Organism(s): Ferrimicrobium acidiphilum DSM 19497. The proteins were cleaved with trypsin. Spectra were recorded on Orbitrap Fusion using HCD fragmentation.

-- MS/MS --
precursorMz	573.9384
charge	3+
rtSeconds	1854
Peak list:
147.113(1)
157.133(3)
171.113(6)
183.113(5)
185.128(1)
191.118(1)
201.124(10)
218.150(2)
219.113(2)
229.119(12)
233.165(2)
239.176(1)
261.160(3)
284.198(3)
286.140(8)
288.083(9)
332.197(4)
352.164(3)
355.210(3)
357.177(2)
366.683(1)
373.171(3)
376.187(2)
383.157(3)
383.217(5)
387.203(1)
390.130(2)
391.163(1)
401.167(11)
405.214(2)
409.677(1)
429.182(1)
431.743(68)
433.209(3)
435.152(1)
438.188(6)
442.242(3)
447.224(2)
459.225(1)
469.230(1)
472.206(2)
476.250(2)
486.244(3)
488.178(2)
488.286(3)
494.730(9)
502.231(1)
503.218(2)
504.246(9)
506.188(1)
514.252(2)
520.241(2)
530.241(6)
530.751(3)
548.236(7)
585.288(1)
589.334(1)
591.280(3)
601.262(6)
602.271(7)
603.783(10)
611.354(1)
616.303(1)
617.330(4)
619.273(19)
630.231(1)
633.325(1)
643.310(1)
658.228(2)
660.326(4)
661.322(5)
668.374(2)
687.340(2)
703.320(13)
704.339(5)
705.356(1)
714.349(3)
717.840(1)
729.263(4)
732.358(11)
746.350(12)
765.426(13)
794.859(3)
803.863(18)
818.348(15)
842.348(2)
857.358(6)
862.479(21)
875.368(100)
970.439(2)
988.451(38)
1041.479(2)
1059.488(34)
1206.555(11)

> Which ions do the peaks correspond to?
- y1+, 147.11
- y2+, 218.15
- y3+, 355.21
- y4+, 442.24
- y5+, 602.27
- y6+, 703.32
- y6++, 352.16
- y7+, 818.35
- y7++, 409.68
- y8+, 875.37
- y8++, 438.19
- y9+, 988.45
- y9++, 494.73
- y10+, 1059.49
- y11+, 1206.56
- y11++, 603.78
- y12++, 660.33
- y13++, 717.84
- y14++, 746.35
- y15++, 803.86
- b2+, 229.12
- b3+, 286.14
- b4+, 401.17
- b5+, 514.25
- b6+, 661.32
- b7+, 732.36
- y8-H2O+, 857.36
- y8-H2O++, 429.18
- y9-H2O+, 970.44
- y10-H2O+, 1041.48
- y15-H2O++, 794.86
- b4-H2O+, 383.16
- b6-H2O+, 643.31
- b7-H2O+, 714.35
- a2+, 201.12
- a4+, 373.17
- a6+, 633.33
- int. AI-CO, 157.13
- int. IG, 171.11
- int. AI, 185.13
- int. FA-CO, 191.12
- int. FA, 219.11
- int. LF-CO, 233.17
- int. LF, 261.16
- int. DGD, 288.08
- int. LFA, 332.20
- int. AIGD, 357.18
- int. DLF, 376.19
- int. GDLF, 433.21
- int. DLFA, 447.22

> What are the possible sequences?
IDGDLFAIGDTC(cam)SHAK 99%

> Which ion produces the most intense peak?
m/z 875.368 represents y8+, namely the last 8 residues (GDTCSHAK), charge 1+.

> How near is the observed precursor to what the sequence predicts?
m/z calculated: 573.9384. Resulting error: 0.0 ppm.

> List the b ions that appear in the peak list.
b2, b3, b4, b5, b6 and b7.